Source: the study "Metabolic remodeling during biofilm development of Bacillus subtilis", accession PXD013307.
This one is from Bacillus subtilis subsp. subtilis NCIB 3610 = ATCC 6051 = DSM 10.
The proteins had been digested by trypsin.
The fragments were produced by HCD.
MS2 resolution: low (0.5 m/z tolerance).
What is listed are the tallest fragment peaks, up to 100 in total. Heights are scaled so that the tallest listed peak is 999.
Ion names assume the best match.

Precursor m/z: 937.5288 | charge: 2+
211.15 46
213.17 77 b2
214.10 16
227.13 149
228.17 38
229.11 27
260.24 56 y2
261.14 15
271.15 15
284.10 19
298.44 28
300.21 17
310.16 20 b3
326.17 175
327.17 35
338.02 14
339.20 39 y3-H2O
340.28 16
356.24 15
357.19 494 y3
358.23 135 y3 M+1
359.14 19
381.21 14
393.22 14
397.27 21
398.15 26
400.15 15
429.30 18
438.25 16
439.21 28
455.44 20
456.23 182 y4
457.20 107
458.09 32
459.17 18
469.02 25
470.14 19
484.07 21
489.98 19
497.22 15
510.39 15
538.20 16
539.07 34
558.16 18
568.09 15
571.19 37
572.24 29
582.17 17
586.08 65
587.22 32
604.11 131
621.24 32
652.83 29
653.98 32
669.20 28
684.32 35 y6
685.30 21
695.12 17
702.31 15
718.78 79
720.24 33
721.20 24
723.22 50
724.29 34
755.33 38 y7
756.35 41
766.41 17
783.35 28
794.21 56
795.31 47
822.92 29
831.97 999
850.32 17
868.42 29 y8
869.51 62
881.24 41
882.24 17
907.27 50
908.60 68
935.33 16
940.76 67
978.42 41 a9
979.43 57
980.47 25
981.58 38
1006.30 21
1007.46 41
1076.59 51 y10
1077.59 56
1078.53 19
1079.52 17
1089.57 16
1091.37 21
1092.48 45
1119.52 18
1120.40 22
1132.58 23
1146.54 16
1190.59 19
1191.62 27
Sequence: LVPEVMEHALALDVPLK (very high)
Chemical formula: C86H144N20O24S
Theoretical neutral mass: 1873.0383 Da
Mass error: +2.5 ppm
Explained intensity: 23%
Bond coverage: 9 of 16
From protein: DNA polymerase I (polA, O34996)
Location: 851-867
Species: Bacillus subtilis